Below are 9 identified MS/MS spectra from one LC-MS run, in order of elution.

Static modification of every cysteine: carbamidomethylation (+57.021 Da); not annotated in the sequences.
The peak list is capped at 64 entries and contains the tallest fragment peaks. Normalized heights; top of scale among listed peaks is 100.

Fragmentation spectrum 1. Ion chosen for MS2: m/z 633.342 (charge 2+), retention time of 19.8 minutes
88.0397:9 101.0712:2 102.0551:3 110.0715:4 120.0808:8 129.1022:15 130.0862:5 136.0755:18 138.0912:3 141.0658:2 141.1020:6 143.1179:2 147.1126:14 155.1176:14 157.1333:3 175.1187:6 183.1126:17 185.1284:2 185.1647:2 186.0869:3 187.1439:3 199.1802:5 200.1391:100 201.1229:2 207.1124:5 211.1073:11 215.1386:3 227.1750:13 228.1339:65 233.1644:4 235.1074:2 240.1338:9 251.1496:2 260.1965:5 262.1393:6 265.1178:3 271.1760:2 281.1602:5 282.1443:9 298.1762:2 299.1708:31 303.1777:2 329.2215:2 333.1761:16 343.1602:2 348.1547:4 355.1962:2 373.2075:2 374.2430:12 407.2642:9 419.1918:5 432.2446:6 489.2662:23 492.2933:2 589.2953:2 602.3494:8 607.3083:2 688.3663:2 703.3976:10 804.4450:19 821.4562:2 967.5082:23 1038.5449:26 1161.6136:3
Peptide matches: {"NLAYTTIGVADK": "99%"}
Calculated mass: 1264.6663 Da
Share of listed intensity explained: 73%
Bonds covered: 10 of 11
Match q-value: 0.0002
From protein: YvlB/LiaX N-terminal domain-containing protein (Cthe_2130, A3DHA6)
Protein positions: 127-138
Ion assignments:
88.0397 9 imm D
101.0712 2 ?
102.0551 3 ?
110.0715 4 ?
120.0808 8 ?
129.1022 15 y1-H2O
130.0862 5 y1-NH3
136.0755 18 imm Y
138.0912 3 ?
141.0658 2 ?
141.1020 6 ?
143.1179 2 ?
147.1126 14 y1
155.1176 14 ?
157.1333 3 int LA-CO
175.1187 6 ?
183.1126 17 ?
185.1284 2 int LA
185.1647 2 ?
186.0869 3 ?
187.1439 3 int TI-CO
199.1802 5 ?
200.1391 100 a2
201.1229 2 ?
207.1124 5 int AY-CO
211.1073 11 b2-NH3
215.1386 3 int TI
227.1750 13 ?
228.1339 65 b2
233.1644 4 ?
235.1074 2 int AY
240.1338 9 ?
251.1496 2 ?
260.1965 5 ?
262.1393 6 y2
265.1178 3 int YT
271.1760 2 a3
281.1602 5 b3-H2O
282.1443 9 b3-NH3
298.1762 2 ?
299.1708 31 b3
303.1777 2 ?
329.2215 2 ?
333.1761 16 y3
343.1602 2 int GVAD
348.1547 4 ?
355.1962 2 ?
373.2075 2 int TTIG
374.2430 12 ?
407.2642 9 ?
419.1918 5 ?
432.2446 6 y4
489.2662 23 y5
492.2933 2 ?
589.2953 2 ?
602.3494 8 y6
607.3083 2 ?
688.3663 2 ?
703.3976 10 y7
804.4450 19 y8
821.4562 2 ?
967.5082 23 y9
1038.5449 26 y10
1161.6136 3 ?

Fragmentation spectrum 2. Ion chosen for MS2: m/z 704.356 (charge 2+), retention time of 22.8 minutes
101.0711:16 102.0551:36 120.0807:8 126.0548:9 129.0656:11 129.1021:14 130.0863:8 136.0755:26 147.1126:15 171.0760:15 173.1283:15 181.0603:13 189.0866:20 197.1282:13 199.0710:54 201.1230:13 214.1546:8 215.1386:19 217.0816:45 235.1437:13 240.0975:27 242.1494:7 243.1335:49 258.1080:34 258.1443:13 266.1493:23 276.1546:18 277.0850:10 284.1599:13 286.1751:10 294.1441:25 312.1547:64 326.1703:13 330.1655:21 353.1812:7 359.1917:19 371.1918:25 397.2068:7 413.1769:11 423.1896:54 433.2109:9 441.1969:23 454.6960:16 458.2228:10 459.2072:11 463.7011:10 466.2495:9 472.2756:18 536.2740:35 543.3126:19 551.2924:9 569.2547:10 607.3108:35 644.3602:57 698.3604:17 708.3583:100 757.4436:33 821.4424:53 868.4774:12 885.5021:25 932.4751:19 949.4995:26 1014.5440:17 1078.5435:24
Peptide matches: {"ESLEQITALM[+15.9949]EK": "99%"}
Calculated mass: 1406.6963 Da
Share of listed intensity explained: 82%
Bonds covered: 10 of 11
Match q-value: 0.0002
From protein: 5,10-methenyltetrahydromethanopterin hydrogenase (hmd, O27211)
Protein positions: 290-301
Ion assignments:
101.0711 16 imm Q
102.0551 36 a1
120.0807 8 ?
126.0548 9 ?
129.0656 11 ?
129.1021 14 y1-H2O
130.0863 8 y1-NH3
136.0755 26 ?
147.1126 15 y1
171.0760 15 ?
173.1283 15 int SL-CO
181.0603 13 ?
189.0866 20 a2
197.1282 13 int IT-H2O
199.0710 54 b2-H2O
201.1230 13 int SL
214.1546 8 int QI-CO
215.1386 19 int IT
217.0816 45 b2
235.1437 13 ?
240.0975 27 int EQ-H2O
242.1494 7 int QI
243.1335 49 int LE
258.1080 34 int EQ
258.1443 13 y2-H2O
266.1493 23 ?
276.1546 18 y2
277.0850 10 int M[+15.9949]E
284.1599 13 ?
286.1751 10 int ITA
294.1441 25 ?
312.1547 64 b3-H2O
326.1703 13 ?
330.1655 21 b3
353.1812 7 int LEQ-H2O
359.1917 19 y3-CH4SO
371.1918 25 int LEQ
397.2068 7 ?
413.1769 11 ?
423.1896 54 y3
433.2109 9 int TALM[+15.9949]
441.1969 23 b4-H2O
454.6960 16 ?
458.2228 10 int SLEQ
459.2072 11 b4
463.7011 10 ?
466.2495 9 y8-H2O 2+
472.2756 18 y4-CH4SO
536.2740 35 y4
543.3126 19 y5-CH4SO
551.2924 9 ?
569.2547 10 b5-H2O
607.3108 35 y5
644.3602 57 y6-CH4SO
698.3604 17 ?
708.3583 100 y6
757.4436 33 y7-CH4SO
821.4424 53 y7
868.4774 12 ?
885.5021 25 y8-CH4SO
932.4751 19 y8-NH3
949.4995 26 y8
1014.5440 17 y9-CH4SO
1078.5435 24 y9

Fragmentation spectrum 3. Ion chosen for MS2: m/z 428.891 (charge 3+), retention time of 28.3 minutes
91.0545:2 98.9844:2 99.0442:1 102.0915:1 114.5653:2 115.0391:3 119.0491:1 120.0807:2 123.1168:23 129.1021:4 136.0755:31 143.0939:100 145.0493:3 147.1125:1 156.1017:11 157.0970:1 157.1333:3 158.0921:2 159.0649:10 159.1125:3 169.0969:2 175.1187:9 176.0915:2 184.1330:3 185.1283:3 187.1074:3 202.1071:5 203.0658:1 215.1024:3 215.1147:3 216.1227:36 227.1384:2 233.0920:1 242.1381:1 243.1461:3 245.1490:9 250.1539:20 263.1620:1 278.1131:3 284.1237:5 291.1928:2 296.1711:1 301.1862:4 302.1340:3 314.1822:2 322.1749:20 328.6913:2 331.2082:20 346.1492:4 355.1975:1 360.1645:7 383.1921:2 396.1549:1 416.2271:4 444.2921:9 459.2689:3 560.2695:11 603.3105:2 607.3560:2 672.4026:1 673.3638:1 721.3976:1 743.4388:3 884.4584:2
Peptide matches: {"VDSVYNYLGVR": "99%"}
Calculated mass: 1283.6510 Da
Share of listed intensity explained: 22%
Bonds covered: 8 of 10
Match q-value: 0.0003
From protein: Pyruvate flavodoxin/ferredoxin oxidoreductase domain protein (Cthe_2392, A3DI15)
Protein positions: 383-393
Ion assignments:
91.0545 2 ?
98.9844 2 ?
99.0442 1 ?
102.0915 1 ?
114.5653 2 ?
115.0391 3 ?
119.0491 1 ?
120.0807 2 ?
123.1168 23 ?
129.1021 4 ?
136.0755 31 imm Y
143.0939 100 ?
145.0493 3 ?
147.1125 1 ?
156.1017 11 ?
157.0970 1 ?
157.1333 3 ?
158.0921 2 y1-NH3
159.0649 10 ?
159.1125 3 ?
169.0969 2 ?
175.1187 9 y1
176.0915 2 ?
184.1330 3 ?
185.1283 3 ?
187.1074 3 a2
202.1071 5 ?
203.0658 1 ?
215.1024 3 b2
215.1147 3 ?
216.1227 36 ?
227.1384 2 ?
233.0920 1 ?
242.1381 1 ?
243.1461 3 ?
245.1490 9 ?
250.1539 20 ?
263.1620 1 ?
278.1131 3 ?
284.1237 5 b3-H2O
291.1928 2 ?
296.1711 1 ?
301.1862 4 ?
302.1340 3 b3
314.1822 2 y3-NH3
322.1749 20 ?
328.6913 2 ?
331.2082 20 y3
346.1492 4 ?
355.1975 1 ?
360.1645 7 ?
383.1921 2 b4-H2O
396.1549 1 ?
416.2271 4 ?
444.2921 9 y4
459.2689 3 ?
560.2695 11 ?
603.3105 2 ?
607.3560 2 y5
672.4026 1 ?
673.3638 1 ?
721.3976 1 y6
743.4388 3 ?
884.4584 2 y7

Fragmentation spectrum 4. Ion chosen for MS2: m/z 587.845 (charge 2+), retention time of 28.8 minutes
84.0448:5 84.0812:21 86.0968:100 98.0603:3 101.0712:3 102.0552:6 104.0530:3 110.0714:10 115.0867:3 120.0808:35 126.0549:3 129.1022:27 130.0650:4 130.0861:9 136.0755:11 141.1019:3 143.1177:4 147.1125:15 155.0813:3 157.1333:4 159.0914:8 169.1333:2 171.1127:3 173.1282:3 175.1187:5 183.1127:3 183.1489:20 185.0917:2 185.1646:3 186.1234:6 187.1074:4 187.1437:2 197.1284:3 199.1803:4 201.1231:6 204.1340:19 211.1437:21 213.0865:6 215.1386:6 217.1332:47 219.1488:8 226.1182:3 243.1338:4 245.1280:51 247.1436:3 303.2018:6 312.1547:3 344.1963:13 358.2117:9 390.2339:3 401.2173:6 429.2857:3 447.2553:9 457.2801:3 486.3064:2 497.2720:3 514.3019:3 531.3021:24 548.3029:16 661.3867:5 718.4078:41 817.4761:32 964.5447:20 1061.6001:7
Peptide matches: {"IPFVGITGSVGK": "99%"}
Calculated mass: 1173.6758 Da
Share of listed intensity explained: 84%
Bonds covered: 11 of 11
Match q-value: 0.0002
From protein: UDP-N-acetylmuramoyl-tripeptide--D-alanyl-D-alanine ligase (murF, A3DE30)
Protein positions: 104-115
Ion assignments:
84.0448 5 ?
84.0812 21 imm K-NH3
86.0968 100 imm L/I
98.0603 3 ?
101.0712 3 ?
102.0552 6 ?
104.0530 3 ?
110.0714 10 ?
115.0867 3 ?
120.0808 35 imm F
126.0549 3 ?
129.1022 27 y1-H2O
130.0650 4 ?
130.0861 9 y1-NH3
136.0755 11 ?
141.1019 3 ?
143.1177 4 int GI-CO
147.1125 15 y1
155.0813 3 ?
157.1333 4 ?
159.0914 8 ?
169.1333 2 ?
171.1127 3 int GI
173.1282 3 ?
175.1187 5 ?
183.1127 3 ?
183.1489 20 a2
185.0917 2 ?
185.1646 3 ?
186.1234 6 y2-H2O
187.1074 4 y2-NH3
187.1437 2 int IT-CO
197.1284 3 int IT-H2O
199.1803 4 ?
201.1231 6 ?
204.1340 19 y2
211.1437 21 b2
213.0865 6 ?
215.1386 6 int IT
217.1332 47 int PF-CO
219.1488 8 int FV-CO
226.1182 3 ?
243.1338 4 ?
245.1280 51 int PF
247.1436 3 int FV
303.2018 6 y3
312.1547 3 ?
344.1963 13 int PFV
358.2117 9 b3
390.2339 3 y4
401.2173 6 int PFVG
429.2857 3 a4
447.2553 9 y5
457.2801 3 b4
486.3064 2 a5
497.2720 3 ?
514.3019 3 b5
531.3021 24 y11 2+
548.3029 16 y6
661.3867 5 y7
718.4078 41 y8
817.4761 32 y9
964.5447 20 y10
1061.6001 7 y11

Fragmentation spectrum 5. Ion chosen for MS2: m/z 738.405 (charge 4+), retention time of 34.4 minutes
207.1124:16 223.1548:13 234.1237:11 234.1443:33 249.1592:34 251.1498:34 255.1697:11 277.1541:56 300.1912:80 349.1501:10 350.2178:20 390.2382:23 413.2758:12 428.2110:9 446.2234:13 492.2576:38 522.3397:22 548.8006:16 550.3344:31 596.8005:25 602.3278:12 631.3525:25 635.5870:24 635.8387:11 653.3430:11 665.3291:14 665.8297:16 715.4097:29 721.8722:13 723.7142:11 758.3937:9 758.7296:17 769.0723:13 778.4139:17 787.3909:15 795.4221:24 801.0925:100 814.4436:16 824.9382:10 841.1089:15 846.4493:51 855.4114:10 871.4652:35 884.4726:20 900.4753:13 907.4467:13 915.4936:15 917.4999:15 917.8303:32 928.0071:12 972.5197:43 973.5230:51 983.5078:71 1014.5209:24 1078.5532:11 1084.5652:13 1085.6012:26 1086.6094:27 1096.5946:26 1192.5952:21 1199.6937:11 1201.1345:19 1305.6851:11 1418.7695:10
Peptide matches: {"SLVIHPPRPELSTAENILHMLRPDSK": "99%"}
Calculated mass: 2949.5858 Da
Share of listed intensity explained: 51%
Bonds covered: 13 of 25
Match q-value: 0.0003
From protein: Citrate synthase (Cthe_3027, A3DJU4)
Protein positions: 202-227
Ion assignments:
207.1124 16 ?
223.1548 13 int IH-CO
234.1237 11 ?
234.1443 33 y2
249.1592 34 ?
251.1498 34 int IH
255.1697 11 ?
277.1541 56 ?
300.1912 80 b3
349.1501 10 ?
350.2178 20 int VIH
390.2382 23 ?
413.2758 12 b4
428.2110 9 y4-H2O
446.2234 13 y4
492.2576 38 y8 2+
522.3397 22 a5
548.8006 16 y9 2+
550.3344 31 b5
596.8005 25 ?
602.3278 12 y5
631.3525 25 ?
635.5870 24 ?
635.8387 11 ?
653.3430 11 ?
665.3291 14 ?
665.8297 16 ?
715.4097 29 y6
721.8722 13 ?
723.7142 11 ?
758.3937 9 ?
758.7296 17 ?
769.0723 13 ?
778.4139 17 ?
787.3909 15 ?
795.4221 24 ?
801.0925 100 y21 3+
814.4436 16 b15 2+
824.9382 10 ?
841.1089 15 ?
846.4493 51 y7
855.4114 10 ?
871.4652 35 b16 2+
884.4726 20 y23 3+
900.4753 13 ?
907.4467 13 ?
915.4936 15 ?
917.4999 15 y24 3+
917.8303 32 y24 3+ 13C
928.0071 12 b17 2+
972.5197 43 ?
973.5230 51 ?
983.5078 71 y8
1014.5209 24 ?
1078.5532 11 ?
1084.5652 13 ?
1085.6012 26 ?
1086.6094 27 ?
1096.5946 26 y9
1192.5952 21 ?
1199.6937 11 ?
1201.1345 19 y21 2+
1305.6851 11 ?
1418.7695 10 ?

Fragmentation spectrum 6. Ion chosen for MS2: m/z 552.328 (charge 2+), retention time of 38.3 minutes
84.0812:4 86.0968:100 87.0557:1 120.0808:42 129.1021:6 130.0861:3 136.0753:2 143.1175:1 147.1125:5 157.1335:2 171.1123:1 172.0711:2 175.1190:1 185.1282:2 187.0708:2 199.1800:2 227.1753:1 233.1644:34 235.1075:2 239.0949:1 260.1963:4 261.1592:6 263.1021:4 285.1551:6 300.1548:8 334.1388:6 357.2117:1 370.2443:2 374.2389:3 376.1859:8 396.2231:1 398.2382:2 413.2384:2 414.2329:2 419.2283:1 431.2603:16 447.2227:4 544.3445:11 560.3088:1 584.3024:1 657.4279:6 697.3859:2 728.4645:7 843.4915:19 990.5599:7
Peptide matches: {"IFDALIGNLK": "99%"}
Calculated mass: 1102.6386 Da
Share of listed intensity explained: 97%
Bonds covered: 9 of 9
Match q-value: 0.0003
From protein: Uncharacterized protein (Cthe_3065, A3DJY2)
Protein positions: 150-159
Ion assignments:
84.0812 4 imm K-NH3
86.0968 100 imm L/I
87.0557 1 imm N
120.0808 42 imm F
129.1021 6 y1-H2O
130.0861 3 y1-NH3
136.0753 2 ?
143.1175 1 int IG-CO
147.1125 5 y1
157.1335 2 int AL-CO
171.1123 1 int IG
172.0711 2 int GN
175.1190 1 ?
185.1282 2 int AL
187.0708 2 int DA
199.1800 2 int LI-CO
227.1753 1 int LI
233.1644 34 a2
235.1075 2 int FD-CO
239.0949 1 ?
260.1963 4 y2
261.1592 6 b2
263.1021 4 int FD
285.1551 6 int IGN
300.1548 8 int DAL
334.1388 6 int FDA
357.2117 1 y3-NH3
370.2443 2 ?
374.2389 3 y3
376.1859 8 b3
396.2231 1 ?
398.2382 2 int LIGN
413.2384 2 int DALI
414.2329 2 y4-NH3
419.2283 1 a4
431.2603 16 y4
447.2227 4 b4
544.3445 11 y5
560.3088 1 b5
584.3024 1 ?
657.4279 6 y6
697.3859 2 ?
728.4645 7 y7
843.4915 19 y8
990.5599 7 y9

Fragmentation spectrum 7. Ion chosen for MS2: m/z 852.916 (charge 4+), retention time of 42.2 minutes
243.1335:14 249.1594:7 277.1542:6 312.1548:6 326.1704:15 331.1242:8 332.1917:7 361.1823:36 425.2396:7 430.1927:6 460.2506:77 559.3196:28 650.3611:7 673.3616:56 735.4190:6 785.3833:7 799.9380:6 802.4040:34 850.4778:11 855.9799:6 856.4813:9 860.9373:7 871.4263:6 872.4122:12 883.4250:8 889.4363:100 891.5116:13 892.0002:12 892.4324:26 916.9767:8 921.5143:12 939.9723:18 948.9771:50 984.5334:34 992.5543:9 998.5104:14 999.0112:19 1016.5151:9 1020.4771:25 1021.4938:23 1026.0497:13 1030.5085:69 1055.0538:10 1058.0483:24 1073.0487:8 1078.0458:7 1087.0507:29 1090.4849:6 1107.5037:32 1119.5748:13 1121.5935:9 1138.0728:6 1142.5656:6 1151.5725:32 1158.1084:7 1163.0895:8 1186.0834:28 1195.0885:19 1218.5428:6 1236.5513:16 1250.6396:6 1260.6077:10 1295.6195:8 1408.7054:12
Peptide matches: {"EVVM[+15.9949]GIRPENIRDEEIYLESMSENVVEGR": "90%"}
Calculated mass: 3407.6337 Da
Share of listed intensity explained: 71%
Bonds covered: 12 of 28
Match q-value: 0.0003
From protein: ABC transporter related protein (Cthe_1862, A3DGK4)
Protein positions: 282-310
Ion assignments:
243.1335 14 int EI
249.1594 7 int IY-CO
277.1542 6 int IY
312.1548 6 ?
326.1704 15 ?
331.1242 8 int SEN
332.1917 7 ?
361.1823 36 y3
425.2396 7 ?
430.1927 6 int SENV
460.2506 77 y4
559.3196 28 y5
650.3611 7 ?
673.3616 56 y6
735.4190 6 ?
785.3833 7 y7-NH3
799.9380 6 ?
802.4040 34 y7
850.4778 11 ?
855.9799 6 ?
856.4813 9 ?
860.9373 7 ?
871.4263 6 y8-H2O
872.4122 12 y8-NH3
883.4250 8 b15-H2O 2+
889.4363 100 y8
891.5116 13 ?
892.0002 12 ?
892.4324 26 b15 2+
916.9767 8 ?
921.5143 12 ?
939.9723 18 b16-H2O 2+
948.9771 50 b16 2+
984.5334 34 ?
992.5543 9 ?
998.5104 14 ?
999.0112 19 ?
1016.5151 9 ?
1020.4771 25 y9
1021.4938 23 b17-H2O 2+
1026.0497 13 ?
1030.5085 69 b17 2+
1055.0538 10 ?
1058.0483 24 ?
1073.0487 8 ?
1078.0458 7 b18-H2O 2+
1087.0507 29 b18 2+
1090.4849 6 y10-NH3
1107.5037 32 y10
1119.5748 13 ?
1121.5935 9 ?
1138.0728 6 ?
1142.5656 6 b19-H2O 2+
1151.5725 32 b19 2+
1158.1084 7 ?
1163.0895 8 ?
1186.0834 28 b20-H2O 2+
1195.0885 19 b20 2+
1218.5428 6 y11-H2O
1236.5513 16 y11
1250.6396 6 ?
1260.6077 10 b21 2+
1295.6195 8 b22-NH3 2+
1408.7054 12 ?

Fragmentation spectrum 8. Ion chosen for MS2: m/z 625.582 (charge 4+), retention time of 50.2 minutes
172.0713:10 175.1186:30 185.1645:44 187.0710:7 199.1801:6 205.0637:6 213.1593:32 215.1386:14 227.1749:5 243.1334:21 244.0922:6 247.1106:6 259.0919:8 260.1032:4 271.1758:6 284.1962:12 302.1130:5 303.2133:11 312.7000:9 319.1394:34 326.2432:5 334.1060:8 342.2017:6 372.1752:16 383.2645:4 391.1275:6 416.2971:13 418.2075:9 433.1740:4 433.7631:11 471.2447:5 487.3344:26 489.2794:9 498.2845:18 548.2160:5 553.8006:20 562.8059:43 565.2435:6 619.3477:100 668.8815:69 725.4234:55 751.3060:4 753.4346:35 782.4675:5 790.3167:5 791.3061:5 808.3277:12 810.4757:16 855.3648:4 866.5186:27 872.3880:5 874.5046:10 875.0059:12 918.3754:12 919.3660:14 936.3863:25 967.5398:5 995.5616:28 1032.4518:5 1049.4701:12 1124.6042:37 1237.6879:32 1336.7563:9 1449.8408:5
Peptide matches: {"DGFVM[+15.9949]GEGAGILILEELDHALKR": "90%"}
Calculated mass: 2498.2839 Da
Share of listed intensity explained: 34%
Bonds covered: 10 of 22
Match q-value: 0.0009
From protein: 3-oxoacyl-[acyl-carrier-protein] synthase 2 (SAMN05660923_01068, A0A1H2VBJ3)
Protein positions: 226-248
Ion assignments:
172.0713 10 ?
175.1186 30 y1
185.1645 44 ?
187.0710 7 ?
199.1801 6 ?
205.0637 6 ?
213.1593 32 ?
215.1386 14 ?
227.1749 5 ?
243.1334 21 ?
244.0922 6 int GEG
247.1106 6 ?
259.0919 8 ?
260.1032 4 ?
271.1758 6 ?
284.1962 12 int GIL
302.1130 5 b3-H2O
303.2133 11 y2
312.7000 9 y5 2+
319.1394 34 ?
326.2432 5 ?
334.1060 8 int M[+15.9949]GE
342.2017 6 ?
372.1752 16 int LEE
383.2645 4 ?
391.1275 6 int M[+15.9949]GEG
416.2971 13 y3
418.2075 9 ?
433.1740 4 int VM[+15.9949]GE
433.7631 11 ?
471.2447 5 ?
487.3344 26 y4
489.2794 9 ?
498.2845 18 ?
548.2160 5 b5-H2O
553.8006 20 ?
562.8059 43 ?
565.2435 6 ?
619.3477 100 ?
668.8815 69 y11 2+
725.4234 55 y12 2+
751.3060 4 ?
753.4346 35 ?
782.4675 5 ?
790.3167 5 ?
791.3061 5 b8-H2O
808.3277 12 ?
810.4757 16 y14 2+
855.3648 4 ?
866.5186 27 ?
872.3880 5 ?
874.5046 10 y16 2+
875.0059 12 y16 2+ 13C
918.3754 12 ?
919.3660 14 b10-H2O
936.3863 25 ?
967.5398 5 y18 2+
995.5616 28 ?
1032.4518 5 b11-H2O
1049.4701 12 ?
1124.6042 37 ?
1237.6879 32 ?
1336.7563 9 y11
1449.8408 5 y12

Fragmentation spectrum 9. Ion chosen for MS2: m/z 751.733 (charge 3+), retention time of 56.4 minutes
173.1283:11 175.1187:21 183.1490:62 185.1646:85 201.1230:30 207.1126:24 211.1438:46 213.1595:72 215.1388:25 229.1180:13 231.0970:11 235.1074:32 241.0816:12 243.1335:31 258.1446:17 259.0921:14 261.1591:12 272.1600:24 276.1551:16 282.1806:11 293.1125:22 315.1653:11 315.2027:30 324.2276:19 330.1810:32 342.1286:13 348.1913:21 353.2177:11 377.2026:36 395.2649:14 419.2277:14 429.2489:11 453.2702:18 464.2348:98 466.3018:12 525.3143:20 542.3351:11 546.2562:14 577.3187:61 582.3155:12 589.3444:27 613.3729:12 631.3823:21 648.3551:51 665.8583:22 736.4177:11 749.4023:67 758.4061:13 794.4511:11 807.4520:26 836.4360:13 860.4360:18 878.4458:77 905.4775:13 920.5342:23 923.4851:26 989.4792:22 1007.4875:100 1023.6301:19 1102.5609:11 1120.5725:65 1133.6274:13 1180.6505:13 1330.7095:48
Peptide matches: {"VLFSLAYEPLLEETALSTEK": "99%"}
Calculated mass: 2252.1828 Da
Share of listed intensity explained: 82%
Bonds covered: 13 of 19
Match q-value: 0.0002
From protein: Zinc protease, putative (COPRO5265_0537, B5Y7Z9)
Protein positions: 100-119
Ion assignments:
173.1283 11 int SL-CO
175.1187 21 ?
183.1490 62 int PL-CO
185.1646 85 a2
201.1230 30 int SL
207.1126 24 int FS-CO
211.1438 46 int PL
213.1595 72 b2
215.1388 25 int LE-CO
229.1180 13 ?
231.0970 11 int ET
235.1074 32 int FS
241.0816 12 int EE-H2O
243.1335 31 int LE
258.1446 17 y2-H2O
259.0921 14 int EE
261.1591 12 int LF
272.1600 24 int SLA
276.1551 16 y2
282.1806 11 ?
293.1125 22 int YE
315.1653 11 ?
315.2027 30 ?
324.2276 19 int PLL
330.1810 32 int LFS-H2O
342.1286 13 ?
348.1913 21 int LFS
353.2177 11 ?
377.2026 36 y3
395.2649 14 ?
419.2277 14 int FSLA
429.2489 11 b4-H2O
453.2702 18 int EPLL
464.2348 98 y4
466.3018 12 ?
525.3143 20 ?
542.3351 11 b5-H2O
546.2562 14 ?
577.3187 61 y5
582.3155 12 int PLLEE
589.3444 27 ?
613.3729 12 b6-H2O
631.3823 21 b6
648.3551 51 y6
665.8583 22 y12 2+
736.4177 11 ?
749.4023 67 y7
758.4061 13 ?
794.4511 11 b7
807.4520 26 ?
836.4360 13 ?
860.4360 18 y8-H2O
878.4458 77 y8
905.4775 13 b8-H2O
920.5342 23 ?
923.4851 26 b8
989.4792 22 y9-H2O
1007.4875 100 y9
1023.6301 19 ?
1102.5609 11 y10-H2O
1120.5725 65 y10
1133.6274 13 b10
1180.6505 13 ?
1330.7095 48 y12

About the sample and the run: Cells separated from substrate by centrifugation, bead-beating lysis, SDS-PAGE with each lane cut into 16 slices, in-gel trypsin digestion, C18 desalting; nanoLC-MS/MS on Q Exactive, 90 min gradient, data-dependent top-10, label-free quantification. The sample: organism: SEM1b microbial consortium (Ruminiclostridium thermocellum, Coprothermobacter proteolyticus, Methanothermobacter thermautotrophicus and others); material: cells from culture; medium: spruce cellulose medium; time: 13 h. Proteins were proteolysed with trypsin. Setup: Q Exactive, HCD.